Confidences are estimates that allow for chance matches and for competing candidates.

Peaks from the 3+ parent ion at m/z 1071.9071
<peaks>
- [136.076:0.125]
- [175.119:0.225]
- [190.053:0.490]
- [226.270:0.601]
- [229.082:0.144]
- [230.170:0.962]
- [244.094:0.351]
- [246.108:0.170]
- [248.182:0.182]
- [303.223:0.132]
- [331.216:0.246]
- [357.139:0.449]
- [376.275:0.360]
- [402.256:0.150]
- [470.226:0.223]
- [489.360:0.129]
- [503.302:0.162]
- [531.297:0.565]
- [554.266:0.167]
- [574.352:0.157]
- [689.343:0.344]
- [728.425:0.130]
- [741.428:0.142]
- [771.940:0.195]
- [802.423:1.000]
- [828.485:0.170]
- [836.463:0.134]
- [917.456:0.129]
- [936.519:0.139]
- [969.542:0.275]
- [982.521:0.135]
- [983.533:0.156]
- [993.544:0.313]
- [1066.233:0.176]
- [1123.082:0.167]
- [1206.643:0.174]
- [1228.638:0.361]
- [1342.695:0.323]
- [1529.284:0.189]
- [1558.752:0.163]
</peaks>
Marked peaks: [(175.119, "y1"), (230.170, "cleaved tag"), (244.094, "int EN"), (303.223, "a1"), (331.216, "b1"), (402.256, "b2"), (503.302, "a3"), (531.297, "b3"), (689.343, "y6"), (728.425, "b9^2"), (741.428, "b5"), (771.940, "b10^2"), (802.423, "y7"), (828.485, "b11^2"), (917.456, "y8"), (936.519, "b13^2"), (969.542, "b7"), (993.544, "b14^2"), (1066.233, "parent-NH3^3"), (1123.082, "y18^2"), (1206.643, "b18^2"), (1228.638, "y11"), (1342.695, "y12"), (1558.752, "y14")]
Top candidate: (+229.16)-TAEPLLDK(+229.16)ESISENPTLDLPC(+57.02)SIGR
Estimated confidence: 99%
Other candidates: n/a
Calculated mass: 3212.7004 Da; Precursor mass error: -0.3 ppm; Intensity explained: 65%; Order not fixed by the main ion series: P4-L5, L6-D7, K8-E9, S12-E13, P15-L17, P20-G24

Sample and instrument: The sample was sourced from Homo sapiens. The sample: strain: SaOS-2; material: osteosarcoma cells; tmt mix: MST4 overexpression and empty vector control, three replicates each. The enzyme used for digestion was trypsin. Instrument and fragmentation method: Orbitrap Fusion, HCD.